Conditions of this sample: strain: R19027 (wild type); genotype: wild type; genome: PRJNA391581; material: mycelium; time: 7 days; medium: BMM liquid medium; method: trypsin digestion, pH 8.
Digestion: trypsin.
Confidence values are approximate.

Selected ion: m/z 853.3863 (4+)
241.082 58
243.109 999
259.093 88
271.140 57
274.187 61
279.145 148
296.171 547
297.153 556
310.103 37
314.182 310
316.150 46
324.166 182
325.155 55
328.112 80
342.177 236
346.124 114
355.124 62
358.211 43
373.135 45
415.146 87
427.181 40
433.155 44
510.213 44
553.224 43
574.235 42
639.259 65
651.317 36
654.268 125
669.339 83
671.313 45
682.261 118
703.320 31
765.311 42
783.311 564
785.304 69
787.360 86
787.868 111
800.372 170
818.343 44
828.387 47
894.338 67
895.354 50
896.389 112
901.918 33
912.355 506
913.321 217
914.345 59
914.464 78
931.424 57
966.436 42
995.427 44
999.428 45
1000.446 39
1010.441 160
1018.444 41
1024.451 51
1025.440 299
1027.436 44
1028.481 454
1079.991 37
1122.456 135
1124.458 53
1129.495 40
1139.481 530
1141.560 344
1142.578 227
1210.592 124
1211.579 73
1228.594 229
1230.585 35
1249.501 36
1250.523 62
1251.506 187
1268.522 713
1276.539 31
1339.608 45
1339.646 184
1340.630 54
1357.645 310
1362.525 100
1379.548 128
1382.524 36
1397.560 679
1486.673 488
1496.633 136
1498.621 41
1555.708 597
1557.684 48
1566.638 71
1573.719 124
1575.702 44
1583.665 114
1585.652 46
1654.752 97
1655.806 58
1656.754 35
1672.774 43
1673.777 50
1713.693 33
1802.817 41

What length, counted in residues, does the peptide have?
Length: 28 residues.

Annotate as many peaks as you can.
y2 +VR 274.187
y3 +C(+305.07) 682.261
y4 +T 783.311
y5 +E 912.355
y6 +I 1025.440
y7 +N 1139.481
y8 +E 1268.522
y9 +E 1397.560
y10 +V 1496.633
y11 +S 1583.665
b3 +ANG 243.109
b4 +V 342.177
y5-H2O 894.338
y7-NH3 1122.456
y8-H2O 1250.523
y8-NH3 1251.506
y9-H2O 1379.548
y11-NH3 1566.638
y25-H2O^2+ 1575.702
b4-H2O 324.166
a4 314.182
internal EE-H2O 241.082
internal EE 259.093
internal NGV 271.140
internal DLS 316.150
internal SEE-H2O 328.112
internal SEE 346.124
internal EEN-H2O 355.124
internal PLF 358.211
internal EEN 373.135
internal SEES 433.155
internal PLFSSH 669.339

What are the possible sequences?
ANGVPLFSSHMIDLSEESVEENIETC(+305.07)VR - 90%

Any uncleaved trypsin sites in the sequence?
Zero missed sites.

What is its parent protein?
Fructose-bisphosphate aldolase (SMACR_08213, A0A8S8ZDL3), residues 135 to 162.

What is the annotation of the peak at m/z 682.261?
The peak at m/z 682.261 comes from y3, that is, the last 3 residues (CVR), charge 1+.